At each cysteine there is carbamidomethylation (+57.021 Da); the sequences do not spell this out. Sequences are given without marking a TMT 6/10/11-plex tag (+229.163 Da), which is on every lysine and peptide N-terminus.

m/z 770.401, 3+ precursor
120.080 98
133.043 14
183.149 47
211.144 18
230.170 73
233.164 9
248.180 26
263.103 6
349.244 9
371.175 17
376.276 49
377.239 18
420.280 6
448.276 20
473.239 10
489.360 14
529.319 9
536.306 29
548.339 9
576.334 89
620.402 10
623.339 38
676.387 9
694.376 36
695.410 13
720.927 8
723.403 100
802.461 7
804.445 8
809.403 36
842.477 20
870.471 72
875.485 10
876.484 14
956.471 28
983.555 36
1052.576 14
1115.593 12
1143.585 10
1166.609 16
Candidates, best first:
1) FAQFFLCPLFDASCK (99%)
Formula: C103[13C]8H163N21[15N]2O26S2 | Monoisotopic mass: 2308.1790 Da | Intensity explained: 87% | Bonds covered: 13 of 14 | Protein: Insulin-degrading enzyme (Ide, P35559) | Protein's organism: Rattus norvegicus | Neutral mass: 2308.181 Da | Order not shown by the fragments: P8-L9
Annotation:
120.080 98 immonium F
133.043 14 immonium C(cam)
183.149 47 int. PL-CO
211.144 18 int. PL
230.170 73 intact tag
233.164 9 n/a
248.180 26 n/a
263.103 6 int. FD
349.244 9 a1
371.175 17 int. LCP
376.276 49 y1
377.239 18 b1
420.280 6 a2
448.276 20 b2
473.239 10 int. PLFD
489.360 14 n/a
529.319 9 n/a
536.306 29 y2
548.339 9 a3
576.334 89 b3
620.402 10 n/a
623.339 38 y3
676.387 9 n/a
694.376 36 y4
695.410 13 a4
720.927 8 n/a
723.403 100 b4
802.461 7 n/a
804.445 8 n/a
809.403 36 y5
842.477 20 a5
870.471 72 b5
875.485 10 n/a
876.484 14 n/a
956.471 28 y6
983.555 36 b6
1052.576 14 n/a
1115.593 12 a7
1143.585 10 b7
1166.609 16 y8
Likely co-fragmented peptide: GELFQAFIDTAQHMLK (3+, m/z 769.76): y2 489.360, b3 529.319, y3 620.402, b4 676.387, b5 804.445, b6 875.485

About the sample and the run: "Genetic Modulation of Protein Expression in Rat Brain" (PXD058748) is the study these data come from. Source species: Rattus norvegicus. Sample conditions: material: whole brain. Cleaved with trypsin. These are HCD spectra acquired on Orbitrap Fusion.